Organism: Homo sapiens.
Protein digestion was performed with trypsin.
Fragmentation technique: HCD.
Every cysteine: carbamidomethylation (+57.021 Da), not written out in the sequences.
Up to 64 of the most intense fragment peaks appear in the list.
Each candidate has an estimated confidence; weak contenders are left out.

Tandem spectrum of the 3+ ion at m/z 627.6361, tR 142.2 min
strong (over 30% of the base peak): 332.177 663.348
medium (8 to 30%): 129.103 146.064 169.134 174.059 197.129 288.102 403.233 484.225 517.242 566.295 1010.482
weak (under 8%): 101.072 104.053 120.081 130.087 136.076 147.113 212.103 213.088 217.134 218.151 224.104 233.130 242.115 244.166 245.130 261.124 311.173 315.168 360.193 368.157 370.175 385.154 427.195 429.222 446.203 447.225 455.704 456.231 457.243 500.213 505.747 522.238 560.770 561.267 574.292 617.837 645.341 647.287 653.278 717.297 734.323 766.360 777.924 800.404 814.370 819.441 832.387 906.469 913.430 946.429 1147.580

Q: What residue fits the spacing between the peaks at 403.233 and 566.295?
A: The gap equals 163.062 and corresponds to tyrosine (Y), which has a residue mass of 163.063.

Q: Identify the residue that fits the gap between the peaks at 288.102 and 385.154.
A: Gap 97.052: proline (P), residue mass 97.053.

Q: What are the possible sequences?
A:
* (ac)-MNPVYSPGSSGVPYANAK	almost certain, 99%

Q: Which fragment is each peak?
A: y1 at 147.113 | y2 at 218.151 | y4 at 403.233 | y5 at 566.295 | y6 at 663.348 | y6^2+ at 332.177 | y8 at 819.441 | y9 at 906.469 | y12 at 1147.580 | y12^2+ at 574.292 | b1 at 174.059 | b2 at 288.102 | b3 at 385.154 | b4 at 484.225 | b5 at 647.287 | b6 at 734.323 | y1-H2O at 129.103 | y1-NH3 at 130.087 | y3-NH3 at 315.168 | b6-NH3 at 717.297 | a1 at 146.064 | a4 at 456.231 | PV-CO internal at 169.134 | PV internal at 197.129 | NP internal at 212.103 | SPG-H2O internal at 224.104 | PY-CO internal at 233.130 | SPG internal at 242.115 | PY internal at 261.124 | NPV internal at 311.173 | PVY internal at 360.193 | PYAN internal at 446.203 | PVYS internal at 447.225 | PYANA internal at 517.242 | imm. M at 104.053 | imm. Y at 136.076
Looks chimeric with: ENSSEVVQPFLMGCGTK/3 at m/z 628.30, with y5 at 522.238 | y6 at 653.278 | y7 at 766.360 | y8 at 913.430 | y9 at 1010.482